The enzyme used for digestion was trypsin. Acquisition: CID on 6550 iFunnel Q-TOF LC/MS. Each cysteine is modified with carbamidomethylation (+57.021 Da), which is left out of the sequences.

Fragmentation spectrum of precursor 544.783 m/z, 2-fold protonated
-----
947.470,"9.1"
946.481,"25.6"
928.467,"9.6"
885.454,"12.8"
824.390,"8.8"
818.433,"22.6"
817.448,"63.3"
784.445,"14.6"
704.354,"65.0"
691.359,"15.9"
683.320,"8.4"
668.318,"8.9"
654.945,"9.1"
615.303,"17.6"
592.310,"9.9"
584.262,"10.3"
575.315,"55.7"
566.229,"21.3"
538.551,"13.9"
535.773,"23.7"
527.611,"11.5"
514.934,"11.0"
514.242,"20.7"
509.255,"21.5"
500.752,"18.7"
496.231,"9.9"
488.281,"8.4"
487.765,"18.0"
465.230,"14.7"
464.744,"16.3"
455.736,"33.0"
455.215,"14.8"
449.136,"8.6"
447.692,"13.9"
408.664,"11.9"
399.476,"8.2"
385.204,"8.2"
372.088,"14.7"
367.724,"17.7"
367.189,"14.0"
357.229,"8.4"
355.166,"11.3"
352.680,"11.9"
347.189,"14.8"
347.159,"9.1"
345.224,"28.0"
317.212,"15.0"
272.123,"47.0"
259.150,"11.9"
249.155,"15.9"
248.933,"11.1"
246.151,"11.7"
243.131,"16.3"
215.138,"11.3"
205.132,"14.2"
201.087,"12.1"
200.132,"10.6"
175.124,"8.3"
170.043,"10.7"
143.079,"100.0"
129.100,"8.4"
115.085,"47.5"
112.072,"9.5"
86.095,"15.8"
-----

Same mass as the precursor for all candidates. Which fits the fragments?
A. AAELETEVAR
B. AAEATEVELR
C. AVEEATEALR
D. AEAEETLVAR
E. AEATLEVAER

Choose A, AAELETEVAR.

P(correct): 0.99
Assigned peaks:
imm L/I 86.095
a(2)+ 115.085
b(2)+ 143.079
internal AE 201.087
internal EL-CO 215.138
internal EL 243.131
b(3)+ 272.123
y(3)+ 345.224
y(6)++ 352.680
b(4)+ 385.204
y(8)-H2O++ 464.744
y(8)-NH3++ 465.230
b(5)-H2O+ 496.231
y(9)-NH3++ 500.752
y(9)++ 509.255
b(5)+ 514.242
parent-H2O++ 535.773
y(5)+ 575.315
b(6)+ 615.303
y(6)+ 704.354
y(7)+ 817.448
y(8)-H2O+ 928.467
y(8)+ 946.481